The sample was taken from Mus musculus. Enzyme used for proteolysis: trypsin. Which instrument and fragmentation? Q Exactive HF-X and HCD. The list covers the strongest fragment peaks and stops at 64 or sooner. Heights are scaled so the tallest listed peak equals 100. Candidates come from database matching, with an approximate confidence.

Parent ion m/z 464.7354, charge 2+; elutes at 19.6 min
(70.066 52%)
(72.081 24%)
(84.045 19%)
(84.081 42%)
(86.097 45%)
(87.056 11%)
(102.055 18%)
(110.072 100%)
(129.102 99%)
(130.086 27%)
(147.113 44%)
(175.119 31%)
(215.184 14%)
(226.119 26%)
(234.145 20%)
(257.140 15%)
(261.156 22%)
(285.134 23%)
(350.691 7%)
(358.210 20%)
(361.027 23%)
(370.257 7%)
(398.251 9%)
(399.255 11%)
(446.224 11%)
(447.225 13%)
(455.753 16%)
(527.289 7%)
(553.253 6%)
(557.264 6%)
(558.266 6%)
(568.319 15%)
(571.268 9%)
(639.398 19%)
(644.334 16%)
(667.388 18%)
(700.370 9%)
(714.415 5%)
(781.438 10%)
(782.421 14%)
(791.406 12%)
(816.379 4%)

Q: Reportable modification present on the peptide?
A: No modification to report.

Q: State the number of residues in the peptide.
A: Peptide length = 8 residues.

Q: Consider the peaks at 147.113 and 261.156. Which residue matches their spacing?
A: The gap comes to 114.043. The residue that fits is asparagine (N), residue mass 114.043.

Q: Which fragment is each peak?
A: immonium P = 70.07, immonium Q-NH3 = 84.05, immonium K-NH3 = 84.08, immonium N = 87.06, immonium H = 110.07, y1-H2O = 129.10, y1-NH3 = 130.09, y1 = 147.11, a2 = 257.14, y2 = 261.16, b2 = 285.13, y3 = 358.21, b5-H2O = 553.25, b5 = 571.27, y6 = 644.33, y7 = 791.41

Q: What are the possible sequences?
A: HFGQTPNK, 99%

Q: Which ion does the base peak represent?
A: At m/z 110.072: immonium H, corresponding to the immonium ion of histidine.

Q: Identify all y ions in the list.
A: y1, y2, y3, y6 and y7.

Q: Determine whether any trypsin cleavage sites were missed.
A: There are none.